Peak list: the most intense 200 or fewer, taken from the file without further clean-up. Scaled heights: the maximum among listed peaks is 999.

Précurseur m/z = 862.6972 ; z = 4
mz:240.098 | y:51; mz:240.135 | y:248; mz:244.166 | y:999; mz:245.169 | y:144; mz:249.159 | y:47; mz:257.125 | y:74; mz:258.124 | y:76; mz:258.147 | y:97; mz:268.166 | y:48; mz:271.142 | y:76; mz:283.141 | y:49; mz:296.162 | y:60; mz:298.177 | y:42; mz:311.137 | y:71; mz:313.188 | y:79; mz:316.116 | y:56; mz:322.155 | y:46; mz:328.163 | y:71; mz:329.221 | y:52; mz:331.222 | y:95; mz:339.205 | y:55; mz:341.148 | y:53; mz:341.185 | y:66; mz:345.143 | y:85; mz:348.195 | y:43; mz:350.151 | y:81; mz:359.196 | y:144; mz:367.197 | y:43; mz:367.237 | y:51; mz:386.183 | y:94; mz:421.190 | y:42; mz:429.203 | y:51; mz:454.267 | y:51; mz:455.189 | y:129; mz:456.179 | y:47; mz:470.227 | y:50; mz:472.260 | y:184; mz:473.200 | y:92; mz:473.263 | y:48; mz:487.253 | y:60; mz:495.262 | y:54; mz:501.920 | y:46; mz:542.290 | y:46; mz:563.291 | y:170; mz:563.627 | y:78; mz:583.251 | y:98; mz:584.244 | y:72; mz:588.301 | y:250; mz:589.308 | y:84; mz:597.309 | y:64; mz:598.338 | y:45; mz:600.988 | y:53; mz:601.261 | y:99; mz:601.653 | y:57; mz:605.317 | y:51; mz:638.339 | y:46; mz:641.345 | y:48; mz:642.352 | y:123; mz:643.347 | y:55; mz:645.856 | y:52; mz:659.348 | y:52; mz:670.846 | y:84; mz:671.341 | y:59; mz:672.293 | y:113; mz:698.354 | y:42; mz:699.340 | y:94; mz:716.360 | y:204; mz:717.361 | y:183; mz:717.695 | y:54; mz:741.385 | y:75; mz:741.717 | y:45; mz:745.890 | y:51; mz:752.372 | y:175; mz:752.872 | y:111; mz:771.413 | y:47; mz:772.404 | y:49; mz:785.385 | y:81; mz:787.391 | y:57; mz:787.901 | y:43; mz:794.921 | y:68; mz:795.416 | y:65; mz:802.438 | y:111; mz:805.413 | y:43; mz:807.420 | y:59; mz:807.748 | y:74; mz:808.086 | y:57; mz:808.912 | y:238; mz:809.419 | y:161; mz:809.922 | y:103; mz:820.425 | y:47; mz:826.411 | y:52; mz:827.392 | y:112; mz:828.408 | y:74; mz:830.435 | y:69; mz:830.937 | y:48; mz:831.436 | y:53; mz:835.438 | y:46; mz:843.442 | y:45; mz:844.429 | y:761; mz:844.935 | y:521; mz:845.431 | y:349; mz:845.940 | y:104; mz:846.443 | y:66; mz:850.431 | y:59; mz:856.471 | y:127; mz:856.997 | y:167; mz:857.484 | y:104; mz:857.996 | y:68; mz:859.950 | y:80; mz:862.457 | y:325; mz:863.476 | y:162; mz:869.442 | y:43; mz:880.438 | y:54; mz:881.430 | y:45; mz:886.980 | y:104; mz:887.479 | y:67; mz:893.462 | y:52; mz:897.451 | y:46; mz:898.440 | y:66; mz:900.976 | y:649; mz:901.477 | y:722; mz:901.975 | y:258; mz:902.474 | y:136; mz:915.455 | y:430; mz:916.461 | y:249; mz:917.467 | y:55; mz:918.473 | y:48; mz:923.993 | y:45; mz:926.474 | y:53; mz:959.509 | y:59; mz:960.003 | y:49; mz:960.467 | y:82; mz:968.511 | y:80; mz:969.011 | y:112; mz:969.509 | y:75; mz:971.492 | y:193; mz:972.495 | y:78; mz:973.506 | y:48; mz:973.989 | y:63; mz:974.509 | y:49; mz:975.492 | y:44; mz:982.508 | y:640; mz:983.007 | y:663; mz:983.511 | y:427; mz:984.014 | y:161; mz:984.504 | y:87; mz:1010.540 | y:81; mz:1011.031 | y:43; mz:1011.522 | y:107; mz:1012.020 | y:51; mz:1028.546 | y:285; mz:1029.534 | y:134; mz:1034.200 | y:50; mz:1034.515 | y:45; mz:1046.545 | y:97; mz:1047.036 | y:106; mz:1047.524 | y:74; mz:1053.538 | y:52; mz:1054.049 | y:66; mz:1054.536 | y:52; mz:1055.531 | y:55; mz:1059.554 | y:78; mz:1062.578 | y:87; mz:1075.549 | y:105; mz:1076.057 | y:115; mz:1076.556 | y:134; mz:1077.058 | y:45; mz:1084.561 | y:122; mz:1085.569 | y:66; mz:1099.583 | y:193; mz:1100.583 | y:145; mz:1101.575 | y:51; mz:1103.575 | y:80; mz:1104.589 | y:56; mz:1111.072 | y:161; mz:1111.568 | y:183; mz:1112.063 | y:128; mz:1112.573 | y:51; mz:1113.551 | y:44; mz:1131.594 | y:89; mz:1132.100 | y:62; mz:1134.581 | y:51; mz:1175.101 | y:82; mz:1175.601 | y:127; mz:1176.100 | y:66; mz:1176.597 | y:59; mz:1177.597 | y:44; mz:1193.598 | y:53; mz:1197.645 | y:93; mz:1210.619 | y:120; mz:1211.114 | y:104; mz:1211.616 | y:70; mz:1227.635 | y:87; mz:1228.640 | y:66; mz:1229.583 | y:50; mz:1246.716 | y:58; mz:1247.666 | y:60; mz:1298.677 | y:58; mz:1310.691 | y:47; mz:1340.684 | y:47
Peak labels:
  244.166 y2 +PK
  359.196 y3 +D
  487.253 y4 +Q
  588.301 y5 +T
  716.360 y6 +Q
  844.429 y7 +Q
  915.455 y8 +A
  1028.546 y9 +L
  1099.583 y10 +A
  1227.635 y11 +Q
  1298.677 y12 +A
  642.352 b6
  1193.598 b11
  597.309 b11++
  1340.684 b12 +F
  670.846 b12++
  752.372 b13++ +Y
  501.920 b13+++
  808.912 b14++ +L
  563.291 b15+++ +A
  900.976 b16++ +L
  600.988 b16+++
  982.508 b17++ +Y
  1075.549 b18++ +W
  1111.072 b19++ +A
  1175.101 b20++ +Q
  1210.619 b21++ +A
  807.420 b21+++
  341.185 y3-H2O
  470.227 y4-NH3
  698.354 y6-H2O
  699.340 y6-NH3
  826.411 y7-H2O
  827.392 y7-NH3
  897.451 y8-H2O
  898.440 y8-NH3
  1010.540 y9-H2O
  1011.522 y9-NH3
  605.317 y11-H2O++
  268.166 b3-NH3
  835.438 b15-H2O++
  973.989 b17-NH3++
  257.125 internal QQ
  258.124 internal WA
  271.142 internal AQA
  313.188 internal QAL
  322.155 internal YW-CO
  328.163 internal AQQ
  341.148 internal QDP
  345.143 internal TQD
  348.195 internal YLA
  350.151 internal YW
  386.183 internal DNR
  421.190 internal YWA
  473.200 internal QTQD
  495.262 internal FYLA
  245.169 y2 iso1
  563.627 b15+++ iso1
  589.308 y5 iso1
  671.341 b12++ iso1
  717.361 y6 iso1
  752.872 b13++ iso1
  807.748 b21+++ iso1
  808.086 b21+++ iso2
  809.419 b14++ iso1
  809.922 b14++ iso2
  845.431 y7 iso1
  901.477 b16++ iso1
  901.975 b16++ iso2
  902.474 b16++ iso3
  916.461 y8 iso1
  917.467 y8 iso2
  918.473 y8 iso3
  983.007 b17++ iso1
  983.511 b17++ iso2
  984.014 b17++ iso3
  1076.057 b18++ iso1
  1076.556 b18++ iso2
  1077.058 b18++ iso3
  1100.583 y10 iso1
  1111.568 b19++ iso1
  1112.063 b19++ iso2
  1112.573 b19++ iso3
  1175.601 b20++ iso1
  1176.100 b20++ iso2
  1176.597 b20++ iso3
  1211.114 b21++ iso1
  1211.616 b21++ iso2
  1228.640 y11 iso1
Proposed peptide: KVGEIDNRGSHFYLALYWAQALAQQTQDPK (0.99)
Formula: C156H235N43O46 | Monoisotopic mass: 3446.7371 Da | Share of listed intensity explained: 61% | Species: Nitrospira moscoviensis | Order not shown by the fragments: K1-D6, N7-H11, P29-K30

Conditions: The biological source of the sample is Nitrospira moscoviensis. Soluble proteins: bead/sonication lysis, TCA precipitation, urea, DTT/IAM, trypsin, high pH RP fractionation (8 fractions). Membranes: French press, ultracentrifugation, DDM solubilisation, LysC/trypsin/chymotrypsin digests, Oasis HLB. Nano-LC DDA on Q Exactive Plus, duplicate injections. Experimental condition: strain: M-1; genome: NZ_CP011801.1; material: cells; medium: NOB mineral salts medium with nitrite; setting: membrane bioreactor, steady state; extract: membrane protein fraction (DDM solubilised). Enzyme: trypsin.